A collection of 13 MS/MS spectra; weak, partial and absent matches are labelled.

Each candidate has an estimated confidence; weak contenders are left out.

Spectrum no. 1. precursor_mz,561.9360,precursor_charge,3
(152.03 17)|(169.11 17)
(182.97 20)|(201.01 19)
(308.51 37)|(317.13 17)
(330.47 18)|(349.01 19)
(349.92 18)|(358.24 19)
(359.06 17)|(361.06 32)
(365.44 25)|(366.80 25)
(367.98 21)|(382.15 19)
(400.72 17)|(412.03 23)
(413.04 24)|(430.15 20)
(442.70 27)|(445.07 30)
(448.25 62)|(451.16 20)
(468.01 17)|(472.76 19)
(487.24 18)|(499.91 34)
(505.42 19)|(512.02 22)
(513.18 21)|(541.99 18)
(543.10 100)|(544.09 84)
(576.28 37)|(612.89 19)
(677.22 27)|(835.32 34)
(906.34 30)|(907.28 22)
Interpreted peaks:
- 361.06: y3 +VSR
- 448.25: y4 +S
- 576.28: y5 +Q
- 677.22: y6 +T
- 835.32: y8 +SA
- 906.34: y9 +A
- 201.01: b2 +EA
- 430.15: y4-H2O
- 182.97: b2-H2O
- 907.28: y9 iso1
Matches: {"EAVTT(ph)PVASATQSVSR": "80%", "EAVT(ph)TPVASATQSVSR": "15%"}
The site of the modification is ambiguous.

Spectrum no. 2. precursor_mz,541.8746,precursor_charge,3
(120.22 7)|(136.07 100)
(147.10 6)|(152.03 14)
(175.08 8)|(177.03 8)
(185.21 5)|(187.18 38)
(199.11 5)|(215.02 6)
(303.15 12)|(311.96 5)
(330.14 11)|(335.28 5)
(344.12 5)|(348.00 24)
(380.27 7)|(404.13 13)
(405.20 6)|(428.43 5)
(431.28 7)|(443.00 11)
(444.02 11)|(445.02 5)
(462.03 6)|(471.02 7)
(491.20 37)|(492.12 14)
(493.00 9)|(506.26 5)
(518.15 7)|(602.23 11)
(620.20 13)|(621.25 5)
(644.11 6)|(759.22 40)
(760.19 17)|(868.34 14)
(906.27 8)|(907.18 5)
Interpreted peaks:
- 175.08: y1 +R
- 303.15: y3 +GA
- 152.03: y3++
- 404.13: y4 +T
- 491.20: y5 +S
- 620.20: y6 +E
- 644.11: b6-H3PO4
- 759.22: b7-H3PO4
- 380.27: b7-H3PO4++
- 906.27: b8-H3PO4
- 492.12: y5 iso1
- 621.25: y6 iso1
- 760.19: b7-H3PO4 iso1
- 907.18: b8-H3PO4 iso1
Matches: {"DRMDGS(ph)DFESTGAR": "99%"}
Modifications: phosphorylation on S6; Intensity explained: 38%

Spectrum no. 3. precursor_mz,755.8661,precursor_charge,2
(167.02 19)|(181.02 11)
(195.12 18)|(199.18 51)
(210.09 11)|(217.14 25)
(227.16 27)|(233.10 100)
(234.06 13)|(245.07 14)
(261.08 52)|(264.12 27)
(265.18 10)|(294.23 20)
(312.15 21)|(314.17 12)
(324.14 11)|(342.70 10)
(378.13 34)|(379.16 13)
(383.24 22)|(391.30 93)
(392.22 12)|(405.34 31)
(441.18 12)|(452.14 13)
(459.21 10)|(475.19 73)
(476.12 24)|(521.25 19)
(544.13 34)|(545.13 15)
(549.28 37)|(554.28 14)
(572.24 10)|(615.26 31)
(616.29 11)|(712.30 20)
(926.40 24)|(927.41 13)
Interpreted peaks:
- 378.13: y3 +PFD
- 475.19: y4 +P
- 227.16: b2 +LL
- 324.14: b3 +P
- 544.13: y5-H3PO4
- 615.26: y6-H3PO4
- 926.40: y9-H3PO4
- 199.18: a2
- 459.21: a4
- 476.12: y4 iso1
- 545.13: y5-H3PO4 iso1
- 616.29: y6-H3PO4 iso1
Matches: {"LLPYPTLAS(ph)PPFD": "95%"}
Modifications: phosphorylation on S9; Intensity explained: 34%

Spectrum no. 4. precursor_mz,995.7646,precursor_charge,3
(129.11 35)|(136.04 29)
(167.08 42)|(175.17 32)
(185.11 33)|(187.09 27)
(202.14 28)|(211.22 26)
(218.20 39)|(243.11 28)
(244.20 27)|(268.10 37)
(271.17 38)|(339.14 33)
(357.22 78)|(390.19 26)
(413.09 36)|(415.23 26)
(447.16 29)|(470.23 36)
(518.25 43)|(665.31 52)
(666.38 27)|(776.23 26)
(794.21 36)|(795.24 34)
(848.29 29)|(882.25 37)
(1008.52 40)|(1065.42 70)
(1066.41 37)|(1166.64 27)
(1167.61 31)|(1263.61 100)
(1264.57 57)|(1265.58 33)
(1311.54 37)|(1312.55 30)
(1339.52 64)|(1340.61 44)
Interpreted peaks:
- 218.20: y2 +AK
- 167.08: y3++ +D
- 390.19: y4 +G
- 447.16: y5 +G
- 518.25: y6 +A
- 665.31: y7 +F
- 794.21: y8 +E
- 1008.52: y10 +TL
- 1065.42: y11 +G
- 1166.64: y12 +T
- 1263.61: y13 +P
- 202.14: b2 +SN
- 129.11: y1-H2O
- 1339.52: b12-H3PO4
- 666.38: y7 iso1
- 1066.41: y11 iso1
- 1264.57: y13 iso1
- 1340.61: b12-H3PO4 iso1
Matches: {"SNSFS(ph)DEREFSAPSTPTGTLEFAGGDAK": "25%", "SNSFSDEREFSAPST(ph)PTGTLEFAGGDAK": "20%", "SNSFSDEREFS(ph)APSTPTGTLEFAGGDAK": "20%", "SNS(ph)FSDEREFSAPSTPTGTLEFAGGDAK": "10%"}
The site of the modification is ambiguous.

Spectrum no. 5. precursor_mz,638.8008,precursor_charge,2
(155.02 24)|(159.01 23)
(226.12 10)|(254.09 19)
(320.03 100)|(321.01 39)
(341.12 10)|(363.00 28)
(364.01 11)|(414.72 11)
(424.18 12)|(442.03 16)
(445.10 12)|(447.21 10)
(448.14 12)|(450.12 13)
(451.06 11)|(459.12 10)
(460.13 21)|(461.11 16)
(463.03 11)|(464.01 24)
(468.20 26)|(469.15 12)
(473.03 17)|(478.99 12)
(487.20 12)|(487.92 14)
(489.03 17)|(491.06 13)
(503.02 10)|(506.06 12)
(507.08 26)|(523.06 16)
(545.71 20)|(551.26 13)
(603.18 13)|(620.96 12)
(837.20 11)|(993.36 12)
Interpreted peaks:
- 468.20: y4
- 837.20: y7 +TST(ph)
- 993.36: y9 +GV
- 545.71: y10++ +P
- 341.12: b4
- 551.26: y5-H3PO4
- 320.03: y6-H3PO4++
- 159.01: a2
Matches: {"SVPGVTST(ph)PHSK": "55%", "SVPGVTSTPHS(ph)K": "30%", "SVPGVTS(ph)TPHSK": "5%", "SVPGVT(ph)STPHSK": "5%"}
The site of the modification is ambiguous.

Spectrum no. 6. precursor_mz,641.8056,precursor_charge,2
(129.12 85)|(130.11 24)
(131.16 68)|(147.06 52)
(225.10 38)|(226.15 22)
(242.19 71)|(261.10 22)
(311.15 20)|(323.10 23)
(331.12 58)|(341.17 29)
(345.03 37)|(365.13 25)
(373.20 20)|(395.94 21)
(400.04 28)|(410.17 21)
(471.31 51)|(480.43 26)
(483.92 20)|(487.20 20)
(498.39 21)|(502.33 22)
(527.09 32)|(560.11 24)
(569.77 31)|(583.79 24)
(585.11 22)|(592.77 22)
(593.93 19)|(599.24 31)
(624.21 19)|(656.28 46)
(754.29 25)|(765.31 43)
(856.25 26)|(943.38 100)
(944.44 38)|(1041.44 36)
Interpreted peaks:
- 147.06: y1 +K
- 331.12: y3 +PS
- 754.29: y7
- 1041.44: y10 +SSL
- 242.19: b2 +IQ
- 129.12: y1-H2O
- 471.31: y5-H3PO4
- 656.28: y7-H3PO4
- 943.38: y10-H3PO4
- 225.10: b2-NH3
- 311.15: b3-H2O
- 592.77: p-H3PO4++
- 944.44: y10-H3PO4 iso1
Matches: {"IQSSLANAS(ph)PSK": "98%"}
Modifications: phosphorylation on S9; Intensity explained: 47%

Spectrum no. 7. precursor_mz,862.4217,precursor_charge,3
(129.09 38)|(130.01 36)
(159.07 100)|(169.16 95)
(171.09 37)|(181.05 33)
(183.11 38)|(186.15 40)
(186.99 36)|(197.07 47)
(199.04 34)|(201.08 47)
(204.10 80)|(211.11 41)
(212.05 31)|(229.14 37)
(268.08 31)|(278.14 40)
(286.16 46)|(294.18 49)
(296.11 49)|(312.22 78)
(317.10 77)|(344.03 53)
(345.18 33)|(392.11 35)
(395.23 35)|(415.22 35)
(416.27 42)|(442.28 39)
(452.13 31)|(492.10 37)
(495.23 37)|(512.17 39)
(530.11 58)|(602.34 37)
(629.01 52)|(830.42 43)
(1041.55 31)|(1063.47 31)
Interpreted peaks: no ion series assigned
Matches: unidentified

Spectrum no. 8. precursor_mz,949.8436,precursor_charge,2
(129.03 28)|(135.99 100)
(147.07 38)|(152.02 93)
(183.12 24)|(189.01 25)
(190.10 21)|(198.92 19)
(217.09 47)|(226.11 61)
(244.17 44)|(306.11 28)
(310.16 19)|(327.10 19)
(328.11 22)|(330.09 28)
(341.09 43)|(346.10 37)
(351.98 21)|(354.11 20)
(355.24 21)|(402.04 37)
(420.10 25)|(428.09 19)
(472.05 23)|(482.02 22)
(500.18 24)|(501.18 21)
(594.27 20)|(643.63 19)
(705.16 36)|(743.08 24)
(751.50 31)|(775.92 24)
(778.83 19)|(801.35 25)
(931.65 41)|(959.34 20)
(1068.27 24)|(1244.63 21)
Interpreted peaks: no ion series assigned
Matches: not identified

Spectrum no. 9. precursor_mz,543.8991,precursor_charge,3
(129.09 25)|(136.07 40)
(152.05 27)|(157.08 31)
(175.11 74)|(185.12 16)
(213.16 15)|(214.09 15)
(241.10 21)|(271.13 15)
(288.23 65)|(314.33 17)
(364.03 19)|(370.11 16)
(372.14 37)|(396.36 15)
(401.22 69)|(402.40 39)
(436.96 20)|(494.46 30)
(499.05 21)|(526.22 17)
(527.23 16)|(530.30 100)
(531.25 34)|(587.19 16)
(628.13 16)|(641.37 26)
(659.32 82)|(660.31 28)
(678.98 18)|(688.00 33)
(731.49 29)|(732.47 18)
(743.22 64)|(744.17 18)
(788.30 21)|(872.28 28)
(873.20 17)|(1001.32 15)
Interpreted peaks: no ion series assigned
Matches: no confident match

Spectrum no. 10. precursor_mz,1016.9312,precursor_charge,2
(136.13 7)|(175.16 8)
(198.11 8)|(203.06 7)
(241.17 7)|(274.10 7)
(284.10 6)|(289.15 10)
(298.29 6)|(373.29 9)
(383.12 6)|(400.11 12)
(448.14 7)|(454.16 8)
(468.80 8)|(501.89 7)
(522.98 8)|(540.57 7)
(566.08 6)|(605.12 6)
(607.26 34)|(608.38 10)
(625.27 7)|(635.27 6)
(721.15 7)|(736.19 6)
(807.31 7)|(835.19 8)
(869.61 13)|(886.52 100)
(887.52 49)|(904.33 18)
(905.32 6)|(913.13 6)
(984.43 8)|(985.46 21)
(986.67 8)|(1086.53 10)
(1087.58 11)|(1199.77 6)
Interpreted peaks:
- 175.16: y1 +R
- 274.10: y2 +V
- 373.29: y3 +V
- 607.26: y5 +PH
- 984.43: y8 +PLS(ph)
- 203.06: b2 +SD
- 736.19: b6
- 886.52: y8-H3PO4
- 985.46: y9-H3PO4
- 1086.53: y10-H3PO4
- 1199.77: y11-H3PO4
- 400.11: b4-H3PO4
- 608.38: y5 iso1
Matches: {"SDS(ph)QAS(ph)LTVPLS(ph)PHVVR": "65%", "S(ph)DSQAS(ph)LTVPLS(ph)PHVVR": "15%", "S(ph)DS(ph)QASLTVPLS(ph)PHVVR": "10%"}
The site of the modification is ambiguous.

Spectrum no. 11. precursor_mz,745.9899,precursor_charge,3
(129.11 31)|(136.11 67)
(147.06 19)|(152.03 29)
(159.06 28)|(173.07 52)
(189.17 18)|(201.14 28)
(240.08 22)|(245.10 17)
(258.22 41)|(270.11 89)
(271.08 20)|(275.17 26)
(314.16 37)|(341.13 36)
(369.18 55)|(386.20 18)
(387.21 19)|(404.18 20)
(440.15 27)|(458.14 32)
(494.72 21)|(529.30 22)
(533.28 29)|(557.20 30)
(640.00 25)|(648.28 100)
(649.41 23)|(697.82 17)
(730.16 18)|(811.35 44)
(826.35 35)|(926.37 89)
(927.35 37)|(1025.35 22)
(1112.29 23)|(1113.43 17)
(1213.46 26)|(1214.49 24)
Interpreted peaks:
- 147.06: y1 +K
- 275.17: y2 +Q
- 404.18: y3 +E
- 533.28: y4 +E
- 648.28: y5 +D
- 811.35: y6 +Y
- 926.37: y7 +D
- 1025.35: y8 +V
- 1213.46: y10 +TS
- 201.14: b2 +SL
- 387.21: b4 +SV
- 129.11: y1-H2O
- 386.20: y3-H2O
- 270.11: b3-H2O
- 369.18: b4-H2O
- 173.07: a2
- 557.20: b12-H3PO4++ or y9++
- 826.35: y14++ or b9-H3PO4
- 136.11: immonium Y
- 649.41: y5 iso1
- 927.35: y7 iso1
- 1214.49: y10 iso1
Matches: {"SLSVPTDS(ph)GVTSVDYDEEQK": "40%", "SLS(ph)VPTDSGVTSVDYDEEQK": "25%", "SLSVPT(ph)DSGVTSVDYDEEQK": "20%"}
The site of the modification is ambiguous.

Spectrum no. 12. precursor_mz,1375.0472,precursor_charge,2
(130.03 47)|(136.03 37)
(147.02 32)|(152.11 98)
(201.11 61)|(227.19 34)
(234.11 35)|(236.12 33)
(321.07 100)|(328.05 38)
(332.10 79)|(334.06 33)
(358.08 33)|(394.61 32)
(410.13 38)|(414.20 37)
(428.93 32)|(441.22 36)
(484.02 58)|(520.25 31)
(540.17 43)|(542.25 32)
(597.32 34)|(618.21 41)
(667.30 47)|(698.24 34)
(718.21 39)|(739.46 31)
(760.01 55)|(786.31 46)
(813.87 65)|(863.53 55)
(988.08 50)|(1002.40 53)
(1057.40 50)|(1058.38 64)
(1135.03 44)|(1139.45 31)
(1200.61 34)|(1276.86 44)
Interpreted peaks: no ion series assigned
Matches: unidentified

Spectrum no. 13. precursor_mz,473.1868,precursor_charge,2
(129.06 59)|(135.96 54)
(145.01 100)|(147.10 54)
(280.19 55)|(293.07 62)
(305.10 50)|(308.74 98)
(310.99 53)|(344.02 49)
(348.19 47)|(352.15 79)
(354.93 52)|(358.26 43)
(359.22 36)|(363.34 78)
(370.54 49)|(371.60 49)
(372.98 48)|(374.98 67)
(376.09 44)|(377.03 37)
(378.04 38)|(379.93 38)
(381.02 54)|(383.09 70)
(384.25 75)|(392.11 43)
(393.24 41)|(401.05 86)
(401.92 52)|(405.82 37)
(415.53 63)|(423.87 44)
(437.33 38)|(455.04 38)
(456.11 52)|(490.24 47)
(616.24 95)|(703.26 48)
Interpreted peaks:
- 147.10: y1 +K
- 305.10: y3 +SA
- 490.24: y6 +GGA
- 145.01: b2 +SG
- 456.11: b5 +SGS(ph)
- 129.06: y1-H2O
- 616.24: y8-H3PO4
- 703.26: y9-H3PO4
Matches: {"SGSGS(ph)GGASAK": "80%", "SGS(ph)GSGGASAK": "15%"}
The site of the modification is ambiguous.

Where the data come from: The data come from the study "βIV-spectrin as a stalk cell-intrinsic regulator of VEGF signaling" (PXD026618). Sample: Mus musculus. Cell lysates in-gel digested with trypsin or in-solution digested with sequential TiO2/Fe-NTA phosphopeptide enrichment (n=3 per group); nanoLC-ESI-MS/MS positive mode on Orbitrap Fusion Lumos; Mascot/Scaffold search, Progenesis label-free quantification. Instrument: Orbitrap Fusion Lumos. Fragment masses are of low resolution, good to about 0.5 m/z.